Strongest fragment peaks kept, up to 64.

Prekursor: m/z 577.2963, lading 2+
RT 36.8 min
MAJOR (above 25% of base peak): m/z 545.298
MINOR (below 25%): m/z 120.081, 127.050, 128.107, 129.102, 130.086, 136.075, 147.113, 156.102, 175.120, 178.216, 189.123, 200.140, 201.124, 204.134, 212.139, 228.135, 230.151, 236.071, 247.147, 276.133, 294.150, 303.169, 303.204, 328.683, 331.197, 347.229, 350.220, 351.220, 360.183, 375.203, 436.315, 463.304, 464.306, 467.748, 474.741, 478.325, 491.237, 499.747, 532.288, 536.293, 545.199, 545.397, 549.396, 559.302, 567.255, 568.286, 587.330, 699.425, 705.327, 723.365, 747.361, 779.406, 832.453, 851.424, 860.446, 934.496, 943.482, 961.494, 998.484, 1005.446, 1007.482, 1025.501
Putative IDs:
1. (ac)-LFQRC(cam)LM(ox)K (good)
Modified residues: acetylation on the N-terminus, carbamidomethylation on C5 and oxidation on M7
Elemental formula: C50H84N14O13S2
Theoretical neutral mass: 1152.5784 Da
Backbone bonds with an ion: 7 of 7
Order taken from the database: none
Marked peaks: 147.113 = y1 | 294.150 = y2 | 723.365 = y5 | 851.424 = y6 | 998.484 = y7 | 499.747 = y7++ | 156.102 = b1 | 303.169 = b2 | 587.330 = b4 | 747.361 = b5 | 860.446 = b6 | 1007.482 = b7 | 129.102 = y1-H2O | 130.086 = y1-NH3 | 230.151 = y2-CH4SO | 934.496 = y7-CH4SO | 467.748 = y7-CH4SO++ | 491.237 = y7-NH3++ | 943.482 = b7-CH4SO | 128.107 = a1 | 832.453 = a6 | 545.298 = precursor-CH4SO++ | 568.286 = precursor-H2O++ | 120.081 = imm. F

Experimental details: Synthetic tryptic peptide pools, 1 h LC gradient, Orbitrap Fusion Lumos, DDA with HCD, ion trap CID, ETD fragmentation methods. Sample details: run type: standard; material: synthetic tryptic peptide pool. Precursor fragmentation: HCD. The peptides are synthetic standards.